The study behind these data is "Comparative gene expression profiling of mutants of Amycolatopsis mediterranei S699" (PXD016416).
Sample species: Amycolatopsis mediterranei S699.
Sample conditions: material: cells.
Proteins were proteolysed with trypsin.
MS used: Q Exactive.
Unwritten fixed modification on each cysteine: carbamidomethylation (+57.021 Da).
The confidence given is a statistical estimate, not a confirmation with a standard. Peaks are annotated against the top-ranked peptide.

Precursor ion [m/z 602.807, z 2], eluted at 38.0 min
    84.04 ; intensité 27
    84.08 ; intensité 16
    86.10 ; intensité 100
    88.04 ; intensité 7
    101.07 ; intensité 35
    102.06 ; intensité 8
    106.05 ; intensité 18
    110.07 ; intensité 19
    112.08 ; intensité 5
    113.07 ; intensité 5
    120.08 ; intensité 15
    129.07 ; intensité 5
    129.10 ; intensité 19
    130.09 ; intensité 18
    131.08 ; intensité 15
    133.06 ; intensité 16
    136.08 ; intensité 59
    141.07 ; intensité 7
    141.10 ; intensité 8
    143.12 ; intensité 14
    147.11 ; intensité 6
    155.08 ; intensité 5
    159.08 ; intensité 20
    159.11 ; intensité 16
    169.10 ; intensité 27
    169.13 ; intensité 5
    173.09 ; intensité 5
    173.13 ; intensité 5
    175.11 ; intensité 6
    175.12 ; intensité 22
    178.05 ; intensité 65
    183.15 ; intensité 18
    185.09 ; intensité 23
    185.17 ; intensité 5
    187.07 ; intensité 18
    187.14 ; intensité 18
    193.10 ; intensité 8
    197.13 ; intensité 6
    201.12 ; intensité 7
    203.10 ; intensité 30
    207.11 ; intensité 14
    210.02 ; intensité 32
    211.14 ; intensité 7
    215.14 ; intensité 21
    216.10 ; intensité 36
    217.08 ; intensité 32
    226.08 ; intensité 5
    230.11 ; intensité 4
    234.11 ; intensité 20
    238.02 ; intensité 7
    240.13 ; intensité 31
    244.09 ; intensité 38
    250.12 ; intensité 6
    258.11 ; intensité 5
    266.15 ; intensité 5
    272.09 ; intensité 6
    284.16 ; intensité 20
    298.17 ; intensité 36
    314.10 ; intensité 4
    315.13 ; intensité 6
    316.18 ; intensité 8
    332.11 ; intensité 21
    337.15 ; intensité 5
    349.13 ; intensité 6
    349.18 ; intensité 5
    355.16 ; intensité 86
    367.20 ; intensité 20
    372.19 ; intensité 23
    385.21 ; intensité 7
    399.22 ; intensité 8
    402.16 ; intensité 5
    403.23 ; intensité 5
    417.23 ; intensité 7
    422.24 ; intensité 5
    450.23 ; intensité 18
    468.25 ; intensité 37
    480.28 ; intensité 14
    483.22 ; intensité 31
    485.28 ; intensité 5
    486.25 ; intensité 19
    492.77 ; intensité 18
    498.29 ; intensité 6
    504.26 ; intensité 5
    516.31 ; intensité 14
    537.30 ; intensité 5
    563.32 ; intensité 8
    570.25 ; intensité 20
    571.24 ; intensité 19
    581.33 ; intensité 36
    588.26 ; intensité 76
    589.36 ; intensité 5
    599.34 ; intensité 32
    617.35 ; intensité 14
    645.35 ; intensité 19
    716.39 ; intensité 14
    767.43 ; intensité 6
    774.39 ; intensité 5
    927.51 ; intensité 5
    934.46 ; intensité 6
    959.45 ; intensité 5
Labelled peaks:
84.04 → Q-NH3 immonium
86.10 → L/I immonium
88.04 → y1-H2O
101.07 → Q immonium
106.05 → y1
175.11 → a2
185.09 → b2-H2O
203.10 → b2
216.10 → y2-H2O
217.08 → y2-NH3
234.11 → y2
240.13 → PAA internal
258.11 → AAD internal
298.17 → b3-H2O
315.13 → ADQ internal
316.18 → b3
332.11 → y3-NH3
349.13 → y3
355.16 → PAAD internal
399.22 → b4-H2O
402.16 → y4-H2O
417.23 → b4
483.22 → PAADQ internal
486.25 → b5-H2O
504.26 → b5
570.25 → y6-H2O
571.24 → y6-NH3
588.26 → y6
589.36 → a6
599.34 → b6-H2O
617.35 → b6
767.43 → b8-H2O
Leading candidate: TTLTSLPAADQS
Est. probability: 0.99
PTMs: none | Monoisotopic mass: 1203.5983 Da | Intensity explained: 45% | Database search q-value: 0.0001 | Protein match: PE domain-containing protein (RAM_26680, A0A9R0UAJ3) | Position in protein: 144-155 | Protein's organism: Amycolatopsis mediterranei | Order taken from the database: P7-A9